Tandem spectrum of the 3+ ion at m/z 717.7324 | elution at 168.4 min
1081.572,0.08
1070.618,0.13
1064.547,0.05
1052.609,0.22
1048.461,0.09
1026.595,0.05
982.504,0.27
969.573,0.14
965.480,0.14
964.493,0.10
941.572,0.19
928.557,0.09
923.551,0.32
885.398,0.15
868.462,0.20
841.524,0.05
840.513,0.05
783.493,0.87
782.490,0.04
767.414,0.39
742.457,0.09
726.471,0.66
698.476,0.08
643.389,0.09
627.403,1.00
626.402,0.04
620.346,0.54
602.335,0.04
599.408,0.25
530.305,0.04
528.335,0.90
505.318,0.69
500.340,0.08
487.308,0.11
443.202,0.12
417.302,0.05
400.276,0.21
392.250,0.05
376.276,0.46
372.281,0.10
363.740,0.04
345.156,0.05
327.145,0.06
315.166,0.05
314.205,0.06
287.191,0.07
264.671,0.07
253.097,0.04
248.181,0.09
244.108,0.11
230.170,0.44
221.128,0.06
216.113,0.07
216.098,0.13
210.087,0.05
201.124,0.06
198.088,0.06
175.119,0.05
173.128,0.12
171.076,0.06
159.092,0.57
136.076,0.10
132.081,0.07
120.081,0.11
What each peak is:
y1 +K[+229.1629] 376.276
y2 +E 505.318
y3 +D 620.346
y4 +F 767.414
y5 +T 868.462
y6 +N 982.504
y7 +V 1081.572
b1 +[+229.1629]-G 287.191
b2 +I 400.276
b3 +Q 528.335
b4 +V 627.403
b5 +V 726.471
b6 +G 783.493
b7 +W 969.573
b8 +T 1070.618
y2-H2O 487.308
y3-H2O 602.335
y6-H2O 964.493
y6-NH3 965.480
y7-NH3 1064.547
b8-H2O 1052.609
a2 372.281
a3 500.340
a4 599.408
a5 698.476
a7 941.572
internal TV-CO 173.128
internal NT-H2O 198.088
internal TV 201.124
internal NT 216.098
internal GW-CO 216.113
internal GW 244.108
internal TVN 315.166
internal GWT-H2O 327.145
internal GWT 345.156
imm F 120.081
imm W 159.092
cleaved tag 230.170
Proposed peptide: [+229.1629]-GIQVVGWTVNTFDEK[+229.1629]
P(correct): 0.99
Modified residues: a TMT 6/10/11-plex tag on the N-terminus and a TMT 6/10/11-plex tag on K15
Molecular formula: C93[13C]8H157N21[15N]2O28
Error: -1.1 ppm
Intensity explained: 83%
Bond coverage: 14 of 14
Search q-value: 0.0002
Source protein: Glycerophosphodiester phosphodiesterase 1 (GDE1, Q9NZC3)
Location: 293-307
Taxon: Homo sapiens
Precursor neutral mass: 2150.175 Da
Residues whose order the peaks leave open: none

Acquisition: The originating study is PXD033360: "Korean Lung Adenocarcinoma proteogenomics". The biological material was derived from Homo sapiens. Sample conditions: material: lung tissue; clinical group: never-smoker lung adenocarcinoma without EGFR or ALK alteration; extract: tryptic peptides, high-pH reversed-phase fraction, global proteome; fraction: 10. Peptides were produced with trypsin as the protease. Precursors were fragmented using HCD; instrument: Q Exactive.